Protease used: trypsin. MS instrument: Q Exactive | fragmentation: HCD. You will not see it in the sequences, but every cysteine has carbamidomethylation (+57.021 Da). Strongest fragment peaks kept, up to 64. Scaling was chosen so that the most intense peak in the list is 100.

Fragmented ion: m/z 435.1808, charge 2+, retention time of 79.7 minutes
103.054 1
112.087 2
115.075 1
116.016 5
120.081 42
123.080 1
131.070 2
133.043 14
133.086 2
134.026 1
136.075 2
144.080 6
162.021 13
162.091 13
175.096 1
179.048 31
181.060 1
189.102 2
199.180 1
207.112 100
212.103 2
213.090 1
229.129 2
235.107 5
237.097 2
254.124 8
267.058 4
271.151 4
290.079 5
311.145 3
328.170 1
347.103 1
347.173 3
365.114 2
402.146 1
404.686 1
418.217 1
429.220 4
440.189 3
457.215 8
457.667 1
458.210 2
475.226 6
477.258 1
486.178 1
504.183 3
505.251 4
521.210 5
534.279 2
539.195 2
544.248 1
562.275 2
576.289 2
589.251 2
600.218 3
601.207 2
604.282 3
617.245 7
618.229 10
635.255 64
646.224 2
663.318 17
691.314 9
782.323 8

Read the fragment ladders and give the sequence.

A neutral mass of 868.347 Da follows from the precursor at m/z 435.1808 with charge 2+.

y ladder (C-terminus first), start = water + proton (19.018):
y1 179.048: +160.030 = C(+57.02)
y(n) 365.114: +186.066 = maybe W, or A + D, or E + G; order not shown
y(n) 521.210: +156.096 = R
y(n) 635.255: +114.045 = N
y(n) 782.323: +147.068 = F
End of the y ladder to MH+: 87.03 = S

Series: b; read from: N-terminus; start: a proton (1.007):
b2 235.107: +234.100 = maybe A + Y, or F + S, or H + P; order not shown
b4 505.251: +270.144 = maybe N + R; order not shown
b5 562.275: +57.024 = G
b6 691.314: +129.039 = E
MH+ - H2O - last b ion: 160.03 = C(+57.02)

The peptide assignment is SFNRGEC, for which the calculated mass is 868.350 Da.

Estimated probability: 99%
Interpreted peaks:
179.048,y1
365.114,y3
521.210,y4
635.255,y5
782.323,y6
235.107,b2
505.251,b4
562.275,b5
691.314,b6
290.079,y2-H2O
347.103,y3-H2O
504.183,y4-NH3
617.245,y5-H2O
618.229,y5-NH3
207.112,a2
477.258,a4
534.279,a5
663.318,a6
271.151,int(NR)
328.170,int(NRG)
418.217,int(FNR)
457.215,int(NRGE)
112.087,Imm-R-NH3
120.081,Imm-F
133.043,Imm-C(cam)